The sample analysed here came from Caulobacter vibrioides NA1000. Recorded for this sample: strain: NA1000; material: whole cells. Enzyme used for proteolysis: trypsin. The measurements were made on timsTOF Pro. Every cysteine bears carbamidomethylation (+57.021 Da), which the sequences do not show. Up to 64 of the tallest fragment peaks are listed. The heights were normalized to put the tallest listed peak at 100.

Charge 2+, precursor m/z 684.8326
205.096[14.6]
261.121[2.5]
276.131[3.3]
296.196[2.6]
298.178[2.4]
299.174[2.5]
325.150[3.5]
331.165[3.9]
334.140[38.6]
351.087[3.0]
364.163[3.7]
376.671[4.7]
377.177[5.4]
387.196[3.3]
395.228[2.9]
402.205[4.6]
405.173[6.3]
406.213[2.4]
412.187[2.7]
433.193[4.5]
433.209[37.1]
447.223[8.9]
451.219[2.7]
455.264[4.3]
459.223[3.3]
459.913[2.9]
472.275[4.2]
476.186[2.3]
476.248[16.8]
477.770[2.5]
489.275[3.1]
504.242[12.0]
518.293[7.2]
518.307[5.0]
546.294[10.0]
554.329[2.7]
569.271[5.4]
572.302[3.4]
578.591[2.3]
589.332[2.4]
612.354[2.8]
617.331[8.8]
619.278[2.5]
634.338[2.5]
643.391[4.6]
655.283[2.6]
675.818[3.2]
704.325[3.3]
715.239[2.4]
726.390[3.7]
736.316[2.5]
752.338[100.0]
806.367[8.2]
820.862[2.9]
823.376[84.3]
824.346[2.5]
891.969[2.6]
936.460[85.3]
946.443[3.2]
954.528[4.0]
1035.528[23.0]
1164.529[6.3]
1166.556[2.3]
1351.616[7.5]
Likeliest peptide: GFEVIAPSMFDR
How sure: medium
Other candidates: GFEVLAPSMFDR [very low]
Neutral mass: 1367.651 Da
Fragment assignments (top candidate): 752.338 y6 | 936.460 y8 | 823.376 y7 | 334.140 b3 | 433.209 b4 | 1035.528 y9 | 205.096 b2 | 546.294 b5 | 617.331 b6 | 518.293 a5 | 376.671 y6 2+ | 675.818 p-H2O 2+ | 412.187 y7 2+ | 655.283 y5 | 589.332 a6